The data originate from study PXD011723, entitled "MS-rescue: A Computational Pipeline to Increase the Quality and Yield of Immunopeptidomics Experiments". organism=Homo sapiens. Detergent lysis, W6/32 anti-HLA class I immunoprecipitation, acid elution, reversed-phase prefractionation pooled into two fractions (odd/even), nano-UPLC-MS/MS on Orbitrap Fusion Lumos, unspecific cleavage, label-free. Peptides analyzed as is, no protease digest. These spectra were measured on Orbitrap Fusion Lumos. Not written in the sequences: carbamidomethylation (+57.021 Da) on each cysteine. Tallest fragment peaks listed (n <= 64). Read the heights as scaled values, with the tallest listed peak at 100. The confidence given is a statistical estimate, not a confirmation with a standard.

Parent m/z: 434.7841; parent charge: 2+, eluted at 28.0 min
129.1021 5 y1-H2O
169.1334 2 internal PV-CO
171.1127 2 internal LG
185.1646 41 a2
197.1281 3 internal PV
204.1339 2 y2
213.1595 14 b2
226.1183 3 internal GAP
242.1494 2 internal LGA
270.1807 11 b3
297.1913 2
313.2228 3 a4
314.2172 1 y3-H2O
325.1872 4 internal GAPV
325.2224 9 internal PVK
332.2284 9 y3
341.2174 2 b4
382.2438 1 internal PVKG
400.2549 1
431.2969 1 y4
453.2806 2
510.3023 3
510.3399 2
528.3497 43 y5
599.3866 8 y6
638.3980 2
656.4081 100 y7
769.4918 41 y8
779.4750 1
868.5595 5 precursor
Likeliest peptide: VLGAPVKGK
Match confidence: 0.99
Error: -0.6 ppm
Bond coverage: 7 of 8
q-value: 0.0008
Protein match: Probable ATP-dependent RNA helicase DDX56 (DDX56, Q9NY93)
Location: 319-327
Observed mass: 867.554 Da
Order taken from the database: G8-K9